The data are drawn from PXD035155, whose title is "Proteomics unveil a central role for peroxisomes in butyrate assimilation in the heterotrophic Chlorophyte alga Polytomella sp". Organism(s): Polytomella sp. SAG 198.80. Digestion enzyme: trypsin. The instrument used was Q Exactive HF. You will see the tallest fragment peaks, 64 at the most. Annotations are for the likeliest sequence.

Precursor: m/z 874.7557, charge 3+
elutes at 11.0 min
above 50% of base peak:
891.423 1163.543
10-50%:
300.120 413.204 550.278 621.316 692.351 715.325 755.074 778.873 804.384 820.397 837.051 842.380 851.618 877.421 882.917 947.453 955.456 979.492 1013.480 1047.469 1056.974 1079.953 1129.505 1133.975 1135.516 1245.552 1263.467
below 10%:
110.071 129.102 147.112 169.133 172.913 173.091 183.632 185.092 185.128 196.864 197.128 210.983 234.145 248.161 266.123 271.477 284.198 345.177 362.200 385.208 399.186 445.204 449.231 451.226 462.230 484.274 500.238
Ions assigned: 147.11 [y1], 248.16 [y2], 362.20 [y3], 449.23 [y4], 550.28 [y5], 621.32 [y6], 692.35 [y7], 820.40 [y9], 877.42 [y10], 1163.54 [y14], 778.87 [y17(2+)], 891.42 [y19(2+)], 955.46 [y21(2+)], 197.13 [b2], 399.19 [b4], 129.10 [y1-H2O], 345.18 [y3-NH3], 173.09 [y3-NH3(2+)], 882.92 [y19-NH3(2+)], 1047.47 [y23-NH3(2+)], 169.13 [a2], 185.09 [internal PS], 266.12 [internal QH], 413.20 [internal PSDL], 110.07 [Imm-H]
Top hit: VPSDLSNGAPQHQQGGATGGAAATSNTK (very high)
PTMs: none; Cleavages seen: 15 of 27; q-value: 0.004; Protein: methylmalonate-semialdehyde dehydrogenase (CoA acylating) (PPAR00522_LOCUS416, A0A7S0UIT6); Observed mass: 2621.245 Da; Termini: one end was not made by the enzyme; Residues the ladder does not order: V1-P2, S3-D4, L5-N7, G8-A9, P10-Q11, H12-Q14, G15-T18, G20-A21